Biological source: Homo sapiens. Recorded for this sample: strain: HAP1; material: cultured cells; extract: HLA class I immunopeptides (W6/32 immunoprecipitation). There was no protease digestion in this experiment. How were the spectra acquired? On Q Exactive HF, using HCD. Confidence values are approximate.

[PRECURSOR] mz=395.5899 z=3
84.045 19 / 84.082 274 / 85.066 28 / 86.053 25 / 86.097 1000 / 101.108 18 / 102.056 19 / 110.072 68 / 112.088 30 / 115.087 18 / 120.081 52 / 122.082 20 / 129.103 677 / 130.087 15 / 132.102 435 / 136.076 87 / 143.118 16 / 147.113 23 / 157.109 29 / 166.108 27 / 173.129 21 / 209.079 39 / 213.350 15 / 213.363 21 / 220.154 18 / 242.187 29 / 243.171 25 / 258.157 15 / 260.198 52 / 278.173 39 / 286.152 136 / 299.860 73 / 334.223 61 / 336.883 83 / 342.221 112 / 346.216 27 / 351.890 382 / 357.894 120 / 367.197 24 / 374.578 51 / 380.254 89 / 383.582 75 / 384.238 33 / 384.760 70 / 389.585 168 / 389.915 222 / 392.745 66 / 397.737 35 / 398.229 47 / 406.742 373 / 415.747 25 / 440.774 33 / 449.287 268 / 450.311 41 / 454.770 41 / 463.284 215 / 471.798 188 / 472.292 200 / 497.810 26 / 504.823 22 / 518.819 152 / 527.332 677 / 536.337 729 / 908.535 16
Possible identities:
  REIRKELKL (0.60)
  REIRKELKI (0.40)
These differ only by I and L, which have the same mass.
Measured neutral mass: 1183.748 Da
Fragment matches (top candidate):
- y1 +L, 132.102
- y2 +K, 260.198
- y7++, 450.311
- b2 +RE, 286.152
- b4++ +IR, 278.173
- b5++ +K, 342.221
- b6++ +E, 406.742
- b7++ +L, 463.284
- b8++ +K, 527.332
- y2-H2O, 242.187
- y2-NH3, 243.171
- y6-H2O++, 384.760
- b6-H2O++, 397.737
- b6-NH3++, 398.229
- b7-NH3, 908.535
- b7-NH3++, 454.770
- b8-NH3++, 518.819
- a2, 258.157
- precursor-H2O+++, 389.585
- precursor-NH3+++, 389.915
- immonium E-H2O, 84.045
- immonium K-NH3, 84.082
- immonium L/I, 86.097
- immonium K, 101.108
- immonium E, 102.056
- immonium R-NH3, 112.088